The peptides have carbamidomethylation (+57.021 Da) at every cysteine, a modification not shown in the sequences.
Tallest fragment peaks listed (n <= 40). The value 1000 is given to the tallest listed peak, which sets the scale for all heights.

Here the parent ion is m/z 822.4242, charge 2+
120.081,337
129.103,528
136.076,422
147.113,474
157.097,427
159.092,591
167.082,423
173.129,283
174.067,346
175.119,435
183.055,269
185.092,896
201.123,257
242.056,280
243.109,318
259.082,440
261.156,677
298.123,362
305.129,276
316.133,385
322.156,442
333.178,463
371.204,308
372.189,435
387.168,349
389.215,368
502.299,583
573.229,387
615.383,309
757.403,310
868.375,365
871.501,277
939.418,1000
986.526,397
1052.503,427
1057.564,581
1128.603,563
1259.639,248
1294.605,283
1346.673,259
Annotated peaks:
- y1 +K, 147.113
- y2 +N, 261.156
- y3 +Q, 389.215
- y4 +L, 502.299
- y5 +L, 615.383
- y7 +QQ, 871.501
- y8 +D, 986.526
- y9 +A, 1057.564
- y10 +A, 1128.603
- y11 +M, 1259.639
- y12 +S, 1346.673
- b2 +IS, 201.123
- y1-H2O, 129.103
- y3-H2O, 371.204
- y3-NH3, 372.189
- a2, 173.129
- PSM-H2O internal, 298.123
- PSM internal, 316.133
- PSMA internal, 387.168
Interpretation: ISPSMAADQQLLQNK
Confidence in the match: 99%
Mods: none | Elemental formula: C69H118N20O24S | Theoretical neutral mass: 1642.8349 Da | Error: -0.6 ppm | Explained intensity: 46% | Backbone bonds with an ion: 12 of 14 | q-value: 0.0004 | Protein's organism: Spodoptera frugiperda | Measured neutral mass: 1642.834 Da | Stretches of unproven order: I1-S2

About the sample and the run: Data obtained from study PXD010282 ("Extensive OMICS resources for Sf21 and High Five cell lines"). The study covers Spodoptera frugiperda and Trichoplusia ni. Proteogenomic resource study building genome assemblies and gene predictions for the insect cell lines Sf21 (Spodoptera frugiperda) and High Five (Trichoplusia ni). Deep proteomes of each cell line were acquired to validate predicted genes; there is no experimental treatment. Conditions of this sample: strain: Sf21; material: cells; extract: tryptic peptides, high pH reversed-phase prefractionated; method: MaxQuant Andromeda peak list, HCD FTMS. Enzyme used for proteolysis: trypsin. The peak lists were processed by MaxQuant, which moves fragments of known charge to their 1+ m/z.